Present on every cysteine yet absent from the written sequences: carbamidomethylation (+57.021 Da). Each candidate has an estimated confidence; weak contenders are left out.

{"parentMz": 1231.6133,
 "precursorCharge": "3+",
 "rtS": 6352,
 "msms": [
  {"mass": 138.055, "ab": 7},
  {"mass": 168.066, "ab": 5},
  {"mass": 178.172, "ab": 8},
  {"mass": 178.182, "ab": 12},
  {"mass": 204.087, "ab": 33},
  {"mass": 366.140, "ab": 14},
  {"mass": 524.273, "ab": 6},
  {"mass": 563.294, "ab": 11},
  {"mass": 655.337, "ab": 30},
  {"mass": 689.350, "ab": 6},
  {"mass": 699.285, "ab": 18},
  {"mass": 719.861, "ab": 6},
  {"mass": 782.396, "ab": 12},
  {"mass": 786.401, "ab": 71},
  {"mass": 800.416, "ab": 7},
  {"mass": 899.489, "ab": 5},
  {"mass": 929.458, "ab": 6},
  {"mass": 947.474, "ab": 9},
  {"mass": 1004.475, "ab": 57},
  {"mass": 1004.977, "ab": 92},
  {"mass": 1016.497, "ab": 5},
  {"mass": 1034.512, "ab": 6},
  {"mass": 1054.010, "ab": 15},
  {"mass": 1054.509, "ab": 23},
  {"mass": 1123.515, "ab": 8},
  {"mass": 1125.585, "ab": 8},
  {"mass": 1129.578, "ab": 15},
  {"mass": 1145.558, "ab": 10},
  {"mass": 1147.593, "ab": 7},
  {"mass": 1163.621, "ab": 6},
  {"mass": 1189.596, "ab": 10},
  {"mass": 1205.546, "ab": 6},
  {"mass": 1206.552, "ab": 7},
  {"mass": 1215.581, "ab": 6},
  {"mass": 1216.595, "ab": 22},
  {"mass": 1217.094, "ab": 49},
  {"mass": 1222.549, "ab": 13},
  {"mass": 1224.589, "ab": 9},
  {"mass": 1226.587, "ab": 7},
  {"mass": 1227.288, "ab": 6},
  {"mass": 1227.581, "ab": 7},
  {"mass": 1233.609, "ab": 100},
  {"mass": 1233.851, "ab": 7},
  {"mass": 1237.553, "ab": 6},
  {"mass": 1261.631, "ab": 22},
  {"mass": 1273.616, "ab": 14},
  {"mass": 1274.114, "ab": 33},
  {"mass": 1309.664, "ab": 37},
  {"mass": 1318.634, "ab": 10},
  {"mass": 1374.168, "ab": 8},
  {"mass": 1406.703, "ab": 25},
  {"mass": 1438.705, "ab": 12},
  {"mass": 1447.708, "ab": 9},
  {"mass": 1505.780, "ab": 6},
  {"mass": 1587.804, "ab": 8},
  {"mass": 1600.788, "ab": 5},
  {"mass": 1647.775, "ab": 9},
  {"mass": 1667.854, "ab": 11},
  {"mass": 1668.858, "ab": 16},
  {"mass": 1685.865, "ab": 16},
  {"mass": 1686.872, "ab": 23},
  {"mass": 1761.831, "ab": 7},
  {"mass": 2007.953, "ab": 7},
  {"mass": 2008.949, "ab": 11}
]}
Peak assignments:
  524.273 int PSPEL
  563.294 y11(2+)
  655.337 y13(2+)
  689.350 y7
  699.285 int PDEDIE
  719.861 y14(2+)
  782.396 b7-H2O
  786.401 y8
  800.416 b7
  899.489 y9
  929.458 b8-H2O
  947.474 b8
  1004.475 y19(2+)
  1004.977 y19(2+) iso1
  1016.497 b9-H2O
  1034.512 b9
  1054.010 y20(2+)
  1054.509 y20(2+) iso1
  1125.585 y11
  1129.578 b10-H2O
  1147.593 b10
  1216.595 y23(2+)
  1217.094 y23(2+) iso1
  1261.631 b11
  1273.616 y24(2+)
  1274.114 y24(2+) iso1
  1309.664 y13
  1438.705 y14
  1667.854 b15-H2O
  1668.858 b15-NH3
  1685.865 b15
  1686.872 b15 iso1
  2007.953 y19
  2008.949 y19 iso1
Proposed peptide: EIDLESIFSLNPDLVPDEDIEPSPELPPPSSSSK (confidence 90%)
Formula: C163H254N36O61; Calculated monoisotopic mass: 3691.7880 Da; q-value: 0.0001; Protein: Kinesin-like protein KIF2A (Kif2a, P28740); Position in protein: 53-86; Protein's organism: Mus musculus; Neutral mass: 3691.818 Da; Order not shown by the fragments: E1-I7, P12-L14, P16-I20, P22-S23, P24-E25, P28-K34

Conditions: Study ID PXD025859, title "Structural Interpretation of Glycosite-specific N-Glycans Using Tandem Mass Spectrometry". The study develops StrucGP, an algorithm for interpreting site-specific N-glycan structures on intact glycopeptides from tandem mass spectra. Intact glycopeptides from mouse brain, Drosophila cells and a mixture of four standard glycoproteins were analysed, using different combinations of desalting and enrichment columns and exoglycosidase digestions (sialidase, fucosidase, hexosaminidase, galactosidase) to validate the structure assignments. Enzymatic digestion was performed using trypsin. Instrument: Orbitrap Fusion Lumos, HCD.